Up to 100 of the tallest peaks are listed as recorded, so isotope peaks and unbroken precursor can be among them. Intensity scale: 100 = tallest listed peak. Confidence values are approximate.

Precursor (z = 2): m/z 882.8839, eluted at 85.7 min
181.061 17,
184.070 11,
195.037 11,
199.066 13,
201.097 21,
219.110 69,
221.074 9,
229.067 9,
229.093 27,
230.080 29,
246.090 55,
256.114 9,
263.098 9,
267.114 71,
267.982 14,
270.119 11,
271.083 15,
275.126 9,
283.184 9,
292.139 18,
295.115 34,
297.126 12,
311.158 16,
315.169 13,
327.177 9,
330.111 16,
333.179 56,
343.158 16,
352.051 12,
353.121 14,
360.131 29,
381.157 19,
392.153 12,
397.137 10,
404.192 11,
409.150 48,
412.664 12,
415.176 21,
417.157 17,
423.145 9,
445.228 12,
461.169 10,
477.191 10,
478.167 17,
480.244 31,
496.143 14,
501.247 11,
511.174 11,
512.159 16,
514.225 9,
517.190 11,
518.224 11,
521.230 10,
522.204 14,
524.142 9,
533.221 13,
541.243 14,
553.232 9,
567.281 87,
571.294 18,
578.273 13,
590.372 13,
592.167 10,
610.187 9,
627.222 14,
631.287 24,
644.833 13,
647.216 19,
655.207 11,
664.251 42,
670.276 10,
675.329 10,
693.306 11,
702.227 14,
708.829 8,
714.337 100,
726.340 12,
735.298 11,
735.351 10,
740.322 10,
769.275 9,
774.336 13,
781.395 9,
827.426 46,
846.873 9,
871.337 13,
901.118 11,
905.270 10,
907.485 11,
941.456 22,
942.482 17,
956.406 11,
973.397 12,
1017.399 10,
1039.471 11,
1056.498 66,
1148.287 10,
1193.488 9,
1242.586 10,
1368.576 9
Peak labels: 333.179 = y(3), 480.244 = y(4), 567.281 = y(5), 714.337 = y(6), 827.426 = y(7), 941.456 = y(8), 1056.498 = y(9), 1242.586 = y(10), 295.115 = b(2), 409.150 = b(3), 315.169 = y(3)-H2O, 1039.471 = y(9)-NH3, 267.114 = a(2), 381.157 = a(3), 343.158 = int. DNI, 360.131 = int. MNN
Putative peptide: YMNNWDNIFSFGEK
ID confidence: almost certain
Modifications: none
Backbone bonds with an ion: 10 of 13
Organism: Rattus norvegicus
Measured neutral mass: 1763.753 Da
Order not fixed by the main ion series: Y1-M2, G12-K14

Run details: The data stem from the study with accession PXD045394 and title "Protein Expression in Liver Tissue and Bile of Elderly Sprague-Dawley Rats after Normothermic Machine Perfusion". Derived from Rattus norvegicus. Recorded for this sample: strain: Sprague-Dawley; material: liver tissue. Protease: trypsin. Instrument: impact II.